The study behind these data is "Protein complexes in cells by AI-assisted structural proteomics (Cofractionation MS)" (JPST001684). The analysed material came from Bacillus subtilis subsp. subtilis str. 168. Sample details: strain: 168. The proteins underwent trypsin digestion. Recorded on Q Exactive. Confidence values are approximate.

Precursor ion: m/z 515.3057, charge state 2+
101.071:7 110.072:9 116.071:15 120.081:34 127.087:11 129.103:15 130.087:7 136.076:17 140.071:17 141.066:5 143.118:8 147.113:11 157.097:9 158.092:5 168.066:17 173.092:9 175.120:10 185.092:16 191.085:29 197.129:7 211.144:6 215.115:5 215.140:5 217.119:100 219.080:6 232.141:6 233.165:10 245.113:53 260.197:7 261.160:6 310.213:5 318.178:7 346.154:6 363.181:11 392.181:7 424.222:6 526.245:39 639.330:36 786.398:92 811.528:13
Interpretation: M(+15.99)APLVLELK
Match probability: 90%
Mods: oxidation on M1
Elemental formula: C47H84N10O13S
Monoisotopic mass: 1028.5940 Da
Error: +2.8 ppm
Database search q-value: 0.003
Species: Bacillus subtilis
Measured neutral mass: 1028.597 Da
Order not fixed by the main ion series: M1-A2, P3-E7
Ion assignments: a2 = 191.085 | y1-H2O = 129.103 | y7 = 811.528 | y1 = 147.113 | y2 = 260.197 | y1-NH3 = 130.087 | b2 = 219.080